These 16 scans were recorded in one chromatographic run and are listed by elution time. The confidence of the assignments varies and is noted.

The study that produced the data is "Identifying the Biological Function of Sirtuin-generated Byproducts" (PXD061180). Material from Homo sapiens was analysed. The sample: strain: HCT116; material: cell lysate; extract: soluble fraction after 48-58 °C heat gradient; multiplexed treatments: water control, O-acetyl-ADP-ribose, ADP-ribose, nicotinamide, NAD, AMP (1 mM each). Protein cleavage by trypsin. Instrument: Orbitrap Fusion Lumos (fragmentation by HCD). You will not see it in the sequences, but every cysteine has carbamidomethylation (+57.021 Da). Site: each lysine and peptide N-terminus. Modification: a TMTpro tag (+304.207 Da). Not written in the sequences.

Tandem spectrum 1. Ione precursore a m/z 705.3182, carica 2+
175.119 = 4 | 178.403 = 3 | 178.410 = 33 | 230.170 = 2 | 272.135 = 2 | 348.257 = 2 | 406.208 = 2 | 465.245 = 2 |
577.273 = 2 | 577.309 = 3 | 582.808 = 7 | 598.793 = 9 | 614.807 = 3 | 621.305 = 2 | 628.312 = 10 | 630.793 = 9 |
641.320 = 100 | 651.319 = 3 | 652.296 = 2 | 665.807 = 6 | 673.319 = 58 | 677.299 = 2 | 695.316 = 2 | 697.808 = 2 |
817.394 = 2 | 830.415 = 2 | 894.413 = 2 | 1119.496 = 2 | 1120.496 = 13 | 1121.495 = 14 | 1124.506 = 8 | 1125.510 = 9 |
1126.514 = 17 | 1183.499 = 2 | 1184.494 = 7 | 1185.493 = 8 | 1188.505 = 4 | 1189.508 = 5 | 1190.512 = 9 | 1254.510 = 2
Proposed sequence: CM[Oxidation]M[Oxidation]AQYNR 0.90
Formula: C50[13C]7H93N15[15N]2O18S3
Theoretical neutral mass: 1408.6222 Da
Error: -0.3 ppm
Share of listed intensity explained: 23%
Organism: Homo sapiens
Ions assigned: y1 at 175.12; y5 at 651.32; b1 at 465.25; b6 at 1121.50; y2-NH3 at 272.14; b3-CH4SO at 695.32; b5-CH4SO at 894.41; prec-CH4SO(2+) at 673.32

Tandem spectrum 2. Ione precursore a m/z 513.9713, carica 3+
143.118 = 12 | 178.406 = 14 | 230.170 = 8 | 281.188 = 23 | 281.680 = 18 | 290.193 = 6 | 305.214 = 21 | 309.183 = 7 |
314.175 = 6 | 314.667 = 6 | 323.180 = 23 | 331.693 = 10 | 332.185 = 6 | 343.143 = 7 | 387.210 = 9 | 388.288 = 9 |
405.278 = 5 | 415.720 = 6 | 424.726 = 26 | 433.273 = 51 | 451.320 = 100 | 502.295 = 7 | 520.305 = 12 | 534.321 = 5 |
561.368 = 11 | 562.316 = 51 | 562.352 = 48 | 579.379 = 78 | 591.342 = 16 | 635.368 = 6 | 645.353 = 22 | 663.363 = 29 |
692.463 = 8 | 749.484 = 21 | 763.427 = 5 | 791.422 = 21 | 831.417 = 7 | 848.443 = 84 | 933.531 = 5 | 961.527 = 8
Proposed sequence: QETQGLQK 0.99
Formula: C54[13C]14H116N14[15N]4O21
Theoretical neutral mass: 1538.8914 Da
Error: +0.5 ppm
Share of listed intensity explained: 75%
Organism: Homo sapiens
Ions assigned: y1 at 451.32; y2 at 579.38; y2(2+) at 290.19; y3 at 692.46; y4 at 749.48; b1 at 433.27; b2 at 562.32; b3 at 663.36; b4 at 791.42; b5 at 848.44; b6 at 961.53; y2-H2O at 561.37; y2-NH3 at 562.35; y2-NH3(2+) at 281.68; b3-H2O at 645.35; b5-NH3 at 831.42; a1 at 405.28; a2 at 534.32; a3 at 635.37; a4 at 763.43; a6 at 933.53; tag ion at 305.21

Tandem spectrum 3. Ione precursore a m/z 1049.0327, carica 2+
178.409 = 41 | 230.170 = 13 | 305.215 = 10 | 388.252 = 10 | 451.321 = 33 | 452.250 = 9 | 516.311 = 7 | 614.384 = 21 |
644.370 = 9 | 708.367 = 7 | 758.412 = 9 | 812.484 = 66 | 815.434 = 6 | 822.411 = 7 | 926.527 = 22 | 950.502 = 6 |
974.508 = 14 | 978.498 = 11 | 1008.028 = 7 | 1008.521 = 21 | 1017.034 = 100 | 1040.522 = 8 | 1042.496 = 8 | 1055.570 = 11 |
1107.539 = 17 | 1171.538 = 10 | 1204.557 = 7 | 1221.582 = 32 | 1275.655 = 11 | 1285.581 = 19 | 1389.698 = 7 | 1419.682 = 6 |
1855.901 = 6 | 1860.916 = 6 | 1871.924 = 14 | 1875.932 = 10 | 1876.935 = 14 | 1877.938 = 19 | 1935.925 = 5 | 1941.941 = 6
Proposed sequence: M[Oxidation]QQNGYENPTYK 0.99
Formula: C79[13C]14H143N19[15N]4O29S
Theoretical neutral mass: 2096.0494 Da
Error: +0.7 ppm
Share of listed intensity explained: 69%
Organism: Homo sapiens
Ions assigned: y1 at 451.32; y2 at 614.38; y4 at 812.48; y5 at 926.53; y6 at 1055.57; y8 at 1275.66; y9 at 1389.70; b1 at 452.25; b3 at 708.37; b4 at 822.41; b6 at 1042.50; b7 at 1171.54; b8 at 1285.58; b2-CH4SO at 516.31; b3-CH4SO at 644.37; b4-CH4SO at 758.41; b5-CH4SO at 815.43; b6-CH4SO at 978.50; b7-CH4SO at 1107.54; b8-CH4SO at 1221.58; b10-CH4SO at 1419.68; prec-CH4SO(2+) at 1017.03; prec-NH3(2+) at 1040.52; tag ion at 305.22

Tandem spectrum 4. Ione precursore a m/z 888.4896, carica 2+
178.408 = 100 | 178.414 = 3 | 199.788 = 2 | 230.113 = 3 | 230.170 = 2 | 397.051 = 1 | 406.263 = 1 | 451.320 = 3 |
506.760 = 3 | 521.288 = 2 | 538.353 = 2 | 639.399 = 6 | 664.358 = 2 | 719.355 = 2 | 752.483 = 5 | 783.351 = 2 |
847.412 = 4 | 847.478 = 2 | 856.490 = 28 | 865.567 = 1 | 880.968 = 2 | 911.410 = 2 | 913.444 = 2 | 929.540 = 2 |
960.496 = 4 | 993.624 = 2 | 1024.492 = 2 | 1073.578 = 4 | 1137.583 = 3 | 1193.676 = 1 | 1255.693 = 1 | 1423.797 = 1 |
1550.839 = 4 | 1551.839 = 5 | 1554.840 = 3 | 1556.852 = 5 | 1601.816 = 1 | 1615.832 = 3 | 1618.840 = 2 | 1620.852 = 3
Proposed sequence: TDM[Oxidation]DQIITSK 0.99
Formula: C63[13C]14H132N14[15N]4O26S
Theoretical neutral mass: 1774.9632 Da
Error: +0.8 ppm
Share of listed intensity explained: 34%
Organism: Homo sapiens
Ions assigned: y1 at 451.32; y2 at 538.35; y3 at 639.40; y4 at 752.48; y5 at 865.57; y6 at 993.62; y8 at 1255.69; b1 at 406.26; b2 at 521.29; b4 at 783.35; b5 at 911.41; b6 at 1024.49; b7 at 1137.58; b4-CH4SO at 719.36; b5-CH4SO at 847.41; b6-CH4SO at 960.50; b7-CH4SO at 1073.58; prec-CH4SO(2+) at 856.49

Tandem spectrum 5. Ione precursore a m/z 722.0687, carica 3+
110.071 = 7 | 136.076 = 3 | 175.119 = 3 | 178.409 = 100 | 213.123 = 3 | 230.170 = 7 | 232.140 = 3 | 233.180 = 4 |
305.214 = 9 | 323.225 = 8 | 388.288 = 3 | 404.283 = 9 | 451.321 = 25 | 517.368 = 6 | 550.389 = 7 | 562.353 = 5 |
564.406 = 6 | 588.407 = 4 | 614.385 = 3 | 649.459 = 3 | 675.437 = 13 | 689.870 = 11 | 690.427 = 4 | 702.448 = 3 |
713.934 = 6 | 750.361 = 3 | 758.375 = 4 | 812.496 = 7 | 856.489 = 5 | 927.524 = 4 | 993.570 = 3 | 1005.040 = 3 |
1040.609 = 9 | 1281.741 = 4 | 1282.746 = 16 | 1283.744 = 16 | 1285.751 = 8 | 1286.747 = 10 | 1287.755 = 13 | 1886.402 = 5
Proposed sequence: TVGIHPTCSEEVVK 0.90
Formula: C82[13C]14H160N20[15N]4O29S
Theoretical neutral mass: 2163.1855 Da
Error: -0.6 ppm
Share of listed intensity explained: 22%
Organism: Homo sapiens
Ions assigned: y1 at 451.32; y2 at 550.39; y3 at 649.46; b3 at 562.35; b4 at 675.44; b5 at 812.50; b11(2+) at 758.38; Imm-H at 110.07; tag ion at 305.21

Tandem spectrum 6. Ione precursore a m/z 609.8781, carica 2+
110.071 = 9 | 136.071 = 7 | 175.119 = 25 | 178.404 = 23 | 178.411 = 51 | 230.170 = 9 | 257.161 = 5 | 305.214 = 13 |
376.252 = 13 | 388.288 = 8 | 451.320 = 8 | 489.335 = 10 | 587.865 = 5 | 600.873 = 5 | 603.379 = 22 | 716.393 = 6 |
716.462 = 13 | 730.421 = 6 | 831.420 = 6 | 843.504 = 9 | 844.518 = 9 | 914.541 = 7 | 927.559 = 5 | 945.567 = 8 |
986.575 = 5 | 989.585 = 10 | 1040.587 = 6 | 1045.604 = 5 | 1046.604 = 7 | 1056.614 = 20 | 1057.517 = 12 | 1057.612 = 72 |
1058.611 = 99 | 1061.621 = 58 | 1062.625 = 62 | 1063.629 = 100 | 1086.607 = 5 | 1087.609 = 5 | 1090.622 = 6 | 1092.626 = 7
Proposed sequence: AINLQTVR 0.99
Formula: C47[13C]7H96N14[15N]2O15
Theoretical neutral mass: 1217.7417 Da
Error: -0.0 ppm
Share of listed intensity explained: 19%
Organism: Homo sapiens
Ions assigned: y1 at 175.12; y6 at 730.42; y7 at 843.50; b1 at 376.25; b2 at 489.34; b3 at 603.38; b4 at 716.46; b5 at 844.52; b6 at 945.57; y2-NH3 at 257.16; b6-H2O at 927.56; prec-H2O(2+) at 600.87; tag ion at 305.21

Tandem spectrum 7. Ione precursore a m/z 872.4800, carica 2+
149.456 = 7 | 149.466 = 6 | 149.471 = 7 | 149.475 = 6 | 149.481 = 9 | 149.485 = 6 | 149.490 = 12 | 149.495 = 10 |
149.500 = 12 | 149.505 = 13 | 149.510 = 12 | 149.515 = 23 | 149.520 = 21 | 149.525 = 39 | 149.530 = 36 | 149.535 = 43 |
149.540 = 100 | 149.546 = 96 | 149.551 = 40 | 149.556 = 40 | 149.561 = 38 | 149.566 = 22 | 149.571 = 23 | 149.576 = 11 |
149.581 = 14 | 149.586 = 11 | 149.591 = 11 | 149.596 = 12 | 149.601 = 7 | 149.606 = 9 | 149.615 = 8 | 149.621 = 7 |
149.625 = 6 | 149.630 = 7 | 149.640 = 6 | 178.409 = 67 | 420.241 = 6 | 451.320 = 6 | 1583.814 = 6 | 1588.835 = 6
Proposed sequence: DGFGLNQGAEK 0.60; none of these 0.40
Ions assigned: y1 at 451.32; b1 at 420.24

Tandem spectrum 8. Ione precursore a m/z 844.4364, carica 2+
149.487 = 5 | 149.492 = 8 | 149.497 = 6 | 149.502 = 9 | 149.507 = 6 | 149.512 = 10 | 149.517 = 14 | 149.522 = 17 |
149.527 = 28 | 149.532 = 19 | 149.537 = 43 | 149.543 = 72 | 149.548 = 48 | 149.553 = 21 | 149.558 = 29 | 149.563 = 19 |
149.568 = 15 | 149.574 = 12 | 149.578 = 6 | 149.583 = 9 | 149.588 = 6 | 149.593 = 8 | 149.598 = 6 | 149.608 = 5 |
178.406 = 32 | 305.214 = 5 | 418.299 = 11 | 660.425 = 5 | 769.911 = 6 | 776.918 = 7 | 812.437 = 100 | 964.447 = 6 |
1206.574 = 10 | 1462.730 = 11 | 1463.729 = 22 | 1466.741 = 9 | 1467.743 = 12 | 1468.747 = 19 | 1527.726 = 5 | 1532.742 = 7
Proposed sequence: LLETESFQM[Oxidation]NR 0.60; none of these 0.40
Ions assigned: b1 at 418.30; b3 at 660.43; y8-CH4SO at 964.45; y10-CH4SO at 1206.57; prec-CH4SO(2+) at 812.44; tag ion at 305.21

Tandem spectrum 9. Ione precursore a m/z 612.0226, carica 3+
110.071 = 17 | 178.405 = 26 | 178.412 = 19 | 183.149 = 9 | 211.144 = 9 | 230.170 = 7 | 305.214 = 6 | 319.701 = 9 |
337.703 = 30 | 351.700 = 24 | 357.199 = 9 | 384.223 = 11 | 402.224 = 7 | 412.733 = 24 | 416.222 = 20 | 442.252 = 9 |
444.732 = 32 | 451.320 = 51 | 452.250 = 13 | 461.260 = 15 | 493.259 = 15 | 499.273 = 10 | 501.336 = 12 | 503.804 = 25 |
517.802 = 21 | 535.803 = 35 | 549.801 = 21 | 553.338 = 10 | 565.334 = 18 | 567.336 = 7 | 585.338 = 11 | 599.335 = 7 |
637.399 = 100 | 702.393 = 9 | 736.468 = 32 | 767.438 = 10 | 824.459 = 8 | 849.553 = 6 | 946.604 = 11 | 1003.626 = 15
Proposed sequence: M[Oxidation]IHEGPLVWK 0.99
Formula: C73[13C]14H138N16[15N]4O20S
Theoretical neutral mass: 1833.0468 Da
Error: -0.5 ppm
Share of listed intensity explained: 61%
Organism: Homo sapiens
Ions assigned: y1 at 451.32; y2 at 637.40; y3 at 736.47; y4 at 849.55; y5 at 946.60; y6 at 1003.63; b1 at 452.25; b2 at 565.33; b3 at 702.39; b3(2+) at 351.70; b4(2+) at 416.22; b5(2+) at 444.73; b6(2+) at 493.26; b7(2+) at 549.80; b8(2+) at 599.34; b2-CH4SO at 501.34; b4-CH4SO at 767.44; b5-CH4SO at 824.46; internal PL-CO at 183.15; internal PL at 211.14; Imm-H at 110.07; tag ion at 305.21

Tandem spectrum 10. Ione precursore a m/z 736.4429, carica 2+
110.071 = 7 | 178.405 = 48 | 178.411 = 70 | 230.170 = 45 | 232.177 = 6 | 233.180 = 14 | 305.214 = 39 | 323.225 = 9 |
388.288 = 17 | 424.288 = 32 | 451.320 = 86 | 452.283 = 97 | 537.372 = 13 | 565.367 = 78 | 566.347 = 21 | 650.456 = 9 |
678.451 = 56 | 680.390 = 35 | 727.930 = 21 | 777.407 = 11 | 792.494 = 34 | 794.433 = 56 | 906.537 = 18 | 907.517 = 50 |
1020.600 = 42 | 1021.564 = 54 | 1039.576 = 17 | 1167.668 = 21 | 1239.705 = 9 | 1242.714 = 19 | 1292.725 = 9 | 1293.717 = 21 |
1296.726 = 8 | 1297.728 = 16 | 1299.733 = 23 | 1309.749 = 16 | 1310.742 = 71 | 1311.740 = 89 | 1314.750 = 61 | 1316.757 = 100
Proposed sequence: FLLNNDK 0.99
Formula: C55[13C]14H112N12[15N]4O18
Theoretical neutral mass: 1470.8692 Da
Error: +1.4 ppm
Share of listed intensity explained: 52%
Organism: Homo sapiens
Ions assigned: y1 at 451.32; y2 at 566.35; y3 at 680.39; y4 at 794.43; y5 at 907.52; y6 at 1020.60; b1 at 452.28; b2 at 565.37; b3 at 678.45; b4 at 792.49; b5 at 906.54; b6 at 1021.56; y4-NH3 at 777.41; a1 at 424.29; a2 at 537.37; a3 at 650.46; prec-NH3(2+) at 727.93; tag ion at 305.21

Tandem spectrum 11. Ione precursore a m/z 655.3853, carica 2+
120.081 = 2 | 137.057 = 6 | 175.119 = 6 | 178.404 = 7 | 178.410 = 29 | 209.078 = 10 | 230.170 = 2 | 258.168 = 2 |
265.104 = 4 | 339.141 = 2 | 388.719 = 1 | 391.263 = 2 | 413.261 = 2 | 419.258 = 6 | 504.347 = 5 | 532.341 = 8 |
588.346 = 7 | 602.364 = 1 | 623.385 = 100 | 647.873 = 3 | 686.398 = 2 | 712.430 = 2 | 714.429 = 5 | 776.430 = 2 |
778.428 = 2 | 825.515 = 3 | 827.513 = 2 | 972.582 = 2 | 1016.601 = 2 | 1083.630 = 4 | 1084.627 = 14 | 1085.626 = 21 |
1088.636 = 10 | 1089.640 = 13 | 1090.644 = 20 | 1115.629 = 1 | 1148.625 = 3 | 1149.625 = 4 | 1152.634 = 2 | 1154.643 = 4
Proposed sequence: NIPM[Oxidation]LFVR 0.90
Formula: C54[13C]7H101N13[15N]2O14S
Theoretical neutral mass: 1308.7549 Da
Error: +0.9 ppm
Share of listed intensity explained: 45%
Organism: Homo sapiens
Ions assigned: y1 at 175.12; y6 at 778.43; b1 at 419.26; b2 at 532.34; b4 at 776.43; y6-CH4SO at 714.43; y7-CH4SO at 827.51; b4-CH4SO at 712.43; b5-CH4SO at 825.52; b6-CH4SO at 972.58; a1 at 391.26; a2 at 504.35; prec-CH4SO(2+) at 623.39; Imm-F at 120.08

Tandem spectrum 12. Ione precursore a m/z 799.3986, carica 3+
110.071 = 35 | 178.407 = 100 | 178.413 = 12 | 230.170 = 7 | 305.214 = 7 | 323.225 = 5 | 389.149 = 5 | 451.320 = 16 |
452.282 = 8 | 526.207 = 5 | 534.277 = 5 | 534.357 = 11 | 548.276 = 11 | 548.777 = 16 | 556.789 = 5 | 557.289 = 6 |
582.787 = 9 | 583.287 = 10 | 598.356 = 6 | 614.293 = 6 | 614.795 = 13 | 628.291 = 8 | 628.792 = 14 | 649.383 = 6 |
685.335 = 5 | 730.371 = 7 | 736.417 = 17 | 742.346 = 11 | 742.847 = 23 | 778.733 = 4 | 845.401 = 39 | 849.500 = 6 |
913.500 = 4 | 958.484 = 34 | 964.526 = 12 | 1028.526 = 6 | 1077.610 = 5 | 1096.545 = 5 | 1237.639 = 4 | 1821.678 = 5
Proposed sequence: FYDDLHCIDISDM[Oxidation]K 0.99
Formula: C93[13C]14H164N20[15N]4O33S2
Theoretical neutral mass: 2395.1685 Da
Error: +2.3 ppm
Share of listed intensity explained: 51%
Organism: Homo sapiens
Ions assigned: y1 at 451.32; y2 at 598.36; y5 at 913.50; y6 at 1028.53; b1 at 452.28; b3 at 730.37; b4 at 845.40; b5 at 958.48; b6(2+) at 548.28; b7(2+) at 628.29; b9(2+) at 742.35; y2-CH4SO at 534.36; y3-CH4SO at 649.38; y4-CH4SO at 736.42; y5-CH4SO at 849.50; y6-CH4SO at 964.53; y7-CH4SO at 1077.61; y8-CH4SO at 1237.64; internal CID at 389.15; internal DLHC at 526.21; Imm-H at 110.07; tag ion at 305.21

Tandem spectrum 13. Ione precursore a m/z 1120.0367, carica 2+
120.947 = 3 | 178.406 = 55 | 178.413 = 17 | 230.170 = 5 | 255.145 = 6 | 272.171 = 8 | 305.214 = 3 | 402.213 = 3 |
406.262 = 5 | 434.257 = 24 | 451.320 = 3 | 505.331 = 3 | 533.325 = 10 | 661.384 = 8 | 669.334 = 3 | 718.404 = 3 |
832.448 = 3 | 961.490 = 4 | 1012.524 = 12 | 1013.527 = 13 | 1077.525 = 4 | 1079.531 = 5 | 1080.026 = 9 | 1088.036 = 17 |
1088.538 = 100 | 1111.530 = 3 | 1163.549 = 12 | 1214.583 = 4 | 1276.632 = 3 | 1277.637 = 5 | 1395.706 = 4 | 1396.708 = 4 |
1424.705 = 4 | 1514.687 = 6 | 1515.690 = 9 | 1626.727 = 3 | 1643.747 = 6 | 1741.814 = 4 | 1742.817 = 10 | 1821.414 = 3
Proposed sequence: EVQGNESDLFM[Oxidation]SYFPR 0.99
Formula: C93[13C]7H148N22[15N]2O32S
Theoretical neutral mass: 2238.0588 Da
Error: +0.0 ppm
Share of listed intensity explained: 41%
Organism: Homo sapiens
Ions assigned: y2 at 272.17; y5 at 669.33; b1 at 434.26; b2 at 533.33; b3 at 661.38; b4 at 718.40; b5 at 832.45; b6 at 961.49; b8 at 1163.55; b9 at 1276.63; y2-NH3 at 255.15; y3-NH3 at 402.21; y8-CH4SO at 1012.52; y10-CH4SO at 1214.58; y13-CH4SO at 1514.69; y15-CH4SO at 1741.81; a1 at 406.26; a2 at 505.33; prec-CH4SO(2+) at 1088.04; prec-NH3(2+) at 1111.53; tag ion at 305.21; y8-CH4SO isotope at 1013.53; y13-CH4SO isotope at 1515.69

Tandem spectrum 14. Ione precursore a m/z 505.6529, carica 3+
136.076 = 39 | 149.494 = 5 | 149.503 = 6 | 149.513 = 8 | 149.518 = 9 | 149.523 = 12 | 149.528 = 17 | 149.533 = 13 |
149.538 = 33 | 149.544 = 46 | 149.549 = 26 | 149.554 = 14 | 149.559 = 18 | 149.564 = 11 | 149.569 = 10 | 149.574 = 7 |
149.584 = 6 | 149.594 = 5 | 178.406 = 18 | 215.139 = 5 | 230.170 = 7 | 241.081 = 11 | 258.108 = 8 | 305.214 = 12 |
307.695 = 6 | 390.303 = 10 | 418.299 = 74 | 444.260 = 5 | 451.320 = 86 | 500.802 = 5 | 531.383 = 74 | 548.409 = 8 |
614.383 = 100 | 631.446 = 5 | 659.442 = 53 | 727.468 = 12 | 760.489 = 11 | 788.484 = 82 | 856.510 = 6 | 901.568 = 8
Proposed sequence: LLQELYK 0.65; LLQEIYK 0.35
Ions assigned (best match): y1 at 451.32; y2 at 614.38; y2(2+) at 307.70; y3 at 727.47; y4 at 856.51; b1 at 418.30; b2 at 531.38; b3 at 659.44; b4 at 788.48; b5 at 901.57; a1 at 390.30; a3 at 631.45; a4 at 760.49; internal QE at 258.11; Imm-Y at 136.08; tag ion at 305.21

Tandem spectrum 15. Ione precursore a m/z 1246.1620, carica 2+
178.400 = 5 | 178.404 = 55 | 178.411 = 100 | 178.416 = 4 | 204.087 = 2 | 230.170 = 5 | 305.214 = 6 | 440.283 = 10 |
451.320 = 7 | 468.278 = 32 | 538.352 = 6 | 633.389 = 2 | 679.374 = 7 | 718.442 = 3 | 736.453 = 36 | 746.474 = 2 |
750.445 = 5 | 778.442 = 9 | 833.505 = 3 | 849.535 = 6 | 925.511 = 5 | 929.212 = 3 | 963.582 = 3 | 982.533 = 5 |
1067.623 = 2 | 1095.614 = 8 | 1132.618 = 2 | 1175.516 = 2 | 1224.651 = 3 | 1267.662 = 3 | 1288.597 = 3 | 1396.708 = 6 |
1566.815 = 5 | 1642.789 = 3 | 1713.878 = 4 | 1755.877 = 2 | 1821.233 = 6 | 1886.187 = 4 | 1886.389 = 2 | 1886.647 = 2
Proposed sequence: YPNVFGIGDCTNLPTSK 0.99
Formula: C99[13C]14H177N23[15N]4O33S
Theoretical neutral mass: 2490.3074 Da
Error: +0.8 ppm
Share of listed intensity explained: 46%
Organism: Homo sapiens
Ions assigned: y1 at 451.32; y2 at 538.35; y4 at 736.45; y5 at 849.54; y6 at 963.58; y8 at 1224.65; y10 at 1396.71; y12 at 1566.82; y13 at 1713.88; b1 at 468.28; b3 at 679.37; b4 at 778.44; b5 at 925.51; b6 at 982.53; b7 at 1095.61; b9 at 1267.66; b12 at 1642.79; b13 at 1755.88; y4-H2O at 718.44; a1 at 440.28; a4 at 750.45; a7 at 1067.62; tag ion at 305.21

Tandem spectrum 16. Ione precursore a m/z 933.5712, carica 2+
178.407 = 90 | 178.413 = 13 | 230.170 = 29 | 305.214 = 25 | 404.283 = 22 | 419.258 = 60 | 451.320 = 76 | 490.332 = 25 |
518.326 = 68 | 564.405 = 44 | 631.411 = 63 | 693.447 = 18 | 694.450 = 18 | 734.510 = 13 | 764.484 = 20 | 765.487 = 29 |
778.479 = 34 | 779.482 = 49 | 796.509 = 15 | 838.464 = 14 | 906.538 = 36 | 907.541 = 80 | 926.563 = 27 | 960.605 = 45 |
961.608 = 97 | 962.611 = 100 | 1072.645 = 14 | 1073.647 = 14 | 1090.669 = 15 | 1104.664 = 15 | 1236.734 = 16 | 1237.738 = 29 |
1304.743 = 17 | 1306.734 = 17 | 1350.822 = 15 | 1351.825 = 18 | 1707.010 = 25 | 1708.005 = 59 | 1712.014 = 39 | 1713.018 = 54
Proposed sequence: NVIFQPVAELK 0.99
Formula: C75[13C]14H146N16[15N]4O22
Theoretical neutral mass: 1865.1272 Da
Error: +0.4 ppm
Share of listed intensity explained: 35%
Organism: Homo sapiens
Ions assigned: y1 at 451.32; y2 at 564.41; y3 at 693.45; y4 at 764.48; y6 at 960.61; b1 at 419.26; b2 at 518.33; b3 at 631.41; b4 at 778.48; b5 at 906.54; a2 at 490.33; tag ion at 305.21